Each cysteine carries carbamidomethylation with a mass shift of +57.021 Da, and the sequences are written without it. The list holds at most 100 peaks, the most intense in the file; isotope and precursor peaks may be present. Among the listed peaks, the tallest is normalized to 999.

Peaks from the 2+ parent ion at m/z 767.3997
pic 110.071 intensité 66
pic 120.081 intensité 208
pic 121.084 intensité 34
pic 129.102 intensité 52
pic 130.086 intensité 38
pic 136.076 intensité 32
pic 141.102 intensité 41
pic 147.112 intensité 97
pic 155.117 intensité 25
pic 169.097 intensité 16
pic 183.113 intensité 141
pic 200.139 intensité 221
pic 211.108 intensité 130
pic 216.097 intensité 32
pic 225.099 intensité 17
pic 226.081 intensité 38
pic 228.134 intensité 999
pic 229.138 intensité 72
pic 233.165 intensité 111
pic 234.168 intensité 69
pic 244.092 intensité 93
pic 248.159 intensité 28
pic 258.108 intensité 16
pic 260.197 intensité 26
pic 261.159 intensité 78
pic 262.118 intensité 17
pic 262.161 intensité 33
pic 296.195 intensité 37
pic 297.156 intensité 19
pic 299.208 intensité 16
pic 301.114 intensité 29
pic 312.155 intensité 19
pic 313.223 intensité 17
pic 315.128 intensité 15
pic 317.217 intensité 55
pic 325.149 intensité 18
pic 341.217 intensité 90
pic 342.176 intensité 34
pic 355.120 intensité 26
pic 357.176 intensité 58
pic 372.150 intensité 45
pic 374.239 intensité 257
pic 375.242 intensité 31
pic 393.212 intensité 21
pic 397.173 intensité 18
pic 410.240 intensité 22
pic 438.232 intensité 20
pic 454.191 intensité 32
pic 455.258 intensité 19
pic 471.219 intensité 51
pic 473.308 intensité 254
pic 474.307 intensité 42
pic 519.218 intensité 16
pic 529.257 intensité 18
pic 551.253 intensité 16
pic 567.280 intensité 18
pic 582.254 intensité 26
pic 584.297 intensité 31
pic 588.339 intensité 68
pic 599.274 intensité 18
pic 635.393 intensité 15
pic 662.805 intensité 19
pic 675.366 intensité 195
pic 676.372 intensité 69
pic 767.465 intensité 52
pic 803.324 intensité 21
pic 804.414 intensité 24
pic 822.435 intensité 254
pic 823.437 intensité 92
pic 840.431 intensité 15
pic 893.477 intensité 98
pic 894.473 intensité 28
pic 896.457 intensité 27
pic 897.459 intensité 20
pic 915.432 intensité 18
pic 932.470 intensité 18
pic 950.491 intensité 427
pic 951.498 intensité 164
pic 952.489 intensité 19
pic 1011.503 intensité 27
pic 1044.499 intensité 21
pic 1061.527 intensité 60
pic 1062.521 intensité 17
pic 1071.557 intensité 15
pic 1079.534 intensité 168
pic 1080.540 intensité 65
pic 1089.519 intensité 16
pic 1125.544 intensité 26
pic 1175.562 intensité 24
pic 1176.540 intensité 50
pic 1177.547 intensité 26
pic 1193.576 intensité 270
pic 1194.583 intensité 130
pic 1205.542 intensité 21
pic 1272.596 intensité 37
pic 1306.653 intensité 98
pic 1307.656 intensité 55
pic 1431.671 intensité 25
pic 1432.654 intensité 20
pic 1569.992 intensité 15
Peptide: ININEGAFSDVGGLK
Probability: 0.90
Lower-ranked matches: INLNEGAFSDVGGLK (0.10)
Mass alone cannot separate the I and L versions.
Modified residues: none | Elemental formula: C67H108N18O23 | Error: +0.9 ppm | Share of listed intensity explained: 79% | Cleavages seen: 13 of 14
Fragment ions (top candidate): imm F (120.081) | imm F iso1 (121.084) | y1-18 (129.102) | y1-17 (130.086) | y1 (147.112) | a2 (200.139) | b2-17 (211.108) | internal-NE-28 (216.097) | internal-NE-18 (226.081) | b2 (228.134) | b2 iso1 (229.138) | internal-NE (244.092) | internal-EGA (258.108) | y2 (260.197) | y3-18 (299.208) | internal-NEG (301.114) | a3 (313.223) | y3 (317.217) | b3 (341.217) | internal-NIN (342.176) | internal-INE (357.176) | internal-NEGA (372.150) | y4 (374.239) | y4 iso1 (375.242) | b4-17 (438.232) | b4 (455.258) | internal-NINE (471.219) | y5 (473.308) | y5 iso1 (474.307) | b5-17 (567.280) | b5 (584.297) | y6 (588.339) | y7 (675.366) | y7 iso1 (676.372) | y8 (822.435) | y8 iso1 (823.437) | y9 (893.477) | y9 iso1 (894.473) | y10 (950.491) | y10 iso1 (951.498) | y11-18 (1061.527) | y11 (1079.534) | y11 iso1 (1080.540) | y12-18 (1175.562) | y12-17 (1176.540) | y12-17 iso1 (1177.547) | y12 (1193.576) | y12 iso1 (1194.583) | y13 (1306.653) | y13 iso1 (1307.656)

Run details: Proteins were digested with trypsin. Setup: Q Exactive, HCD.